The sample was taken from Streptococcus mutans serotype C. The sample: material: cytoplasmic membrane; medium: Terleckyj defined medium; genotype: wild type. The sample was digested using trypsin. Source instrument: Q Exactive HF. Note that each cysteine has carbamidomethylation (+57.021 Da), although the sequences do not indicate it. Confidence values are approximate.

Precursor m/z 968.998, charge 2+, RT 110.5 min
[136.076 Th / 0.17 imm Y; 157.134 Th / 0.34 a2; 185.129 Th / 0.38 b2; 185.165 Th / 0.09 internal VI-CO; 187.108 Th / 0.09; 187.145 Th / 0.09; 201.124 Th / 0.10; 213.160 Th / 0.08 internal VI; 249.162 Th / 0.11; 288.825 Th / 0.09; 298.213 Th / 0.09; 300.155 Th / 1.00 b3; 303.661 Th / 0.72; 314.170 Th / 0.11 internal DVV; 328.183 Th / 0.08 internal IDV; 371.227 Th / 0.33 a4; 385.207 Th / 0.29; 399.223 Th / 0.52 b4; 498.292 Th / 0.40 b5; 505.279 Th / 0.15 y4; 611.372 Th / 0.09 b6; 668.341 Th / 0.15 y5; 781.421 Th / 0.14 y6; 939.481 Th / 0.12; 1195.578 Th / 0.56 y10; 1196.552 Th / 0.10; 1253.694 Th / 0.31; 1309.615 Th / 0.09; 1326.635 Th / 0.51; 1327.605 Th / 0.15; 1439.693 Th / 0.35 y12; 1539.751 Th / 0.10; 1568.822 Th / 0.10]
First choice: AIDVVIMGNQDLYNIMK
Certainty: confident, 99%
Modified residues: none; Elemental formula: C85H141N21O26S2; Monoisotopic mass: 1935.9798 Da; Share of listed intensity explained: 62%; Bonds covered: 9 of 16; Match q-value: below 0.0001; From protein: ATP-binding cassette domain-containing protein (IGS65_007565, A0AAX1K2G8); Precursor neutral mass: 1935.981 Da